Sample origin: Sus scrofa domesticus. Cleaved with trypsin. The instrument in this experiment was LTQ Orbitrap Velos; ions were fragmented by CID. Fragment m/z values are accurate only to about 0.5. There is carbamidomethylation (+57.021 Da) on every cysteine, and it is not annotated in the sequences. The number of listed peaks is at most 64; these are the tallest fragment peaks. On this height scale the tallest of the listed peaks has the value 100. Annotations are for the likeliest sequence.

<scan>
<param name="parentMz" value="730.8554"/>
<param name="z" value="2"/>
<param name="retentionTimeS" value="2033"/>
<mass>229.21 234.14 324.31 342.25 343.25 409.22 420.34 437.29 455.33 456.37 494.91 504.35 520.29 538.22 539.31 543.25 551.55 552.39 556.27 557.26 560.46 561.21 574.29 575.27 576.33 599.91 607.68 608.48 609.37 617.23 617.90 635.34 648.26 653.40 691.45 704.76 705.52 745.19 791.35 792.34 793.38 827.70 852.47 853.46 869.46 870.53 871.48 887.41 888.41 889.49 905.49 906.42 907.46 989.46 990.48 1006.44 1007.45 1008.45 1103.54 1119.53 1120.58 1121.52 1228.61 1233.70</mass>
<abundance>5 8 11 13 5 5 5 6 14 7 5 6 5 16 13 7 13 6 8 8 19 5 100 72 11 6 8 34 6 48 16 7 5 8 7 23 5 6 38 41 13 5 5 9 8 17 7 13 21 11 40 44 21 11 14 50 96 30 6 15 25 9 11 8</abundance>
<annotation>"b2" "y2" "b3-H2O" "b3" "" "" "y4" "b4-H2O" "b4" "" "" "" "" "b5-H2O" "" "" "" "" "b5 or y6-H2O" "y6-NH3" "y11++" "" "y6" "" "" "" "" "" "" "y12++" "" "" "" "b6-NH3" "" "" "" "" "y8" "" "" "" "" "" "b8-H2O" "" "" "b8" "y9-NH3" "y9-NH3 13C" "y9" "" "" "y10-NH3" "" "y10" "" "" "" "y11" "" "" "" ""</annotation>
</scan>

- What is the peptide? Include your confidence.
  EVLLTNGCPGGESK (prob. 99%)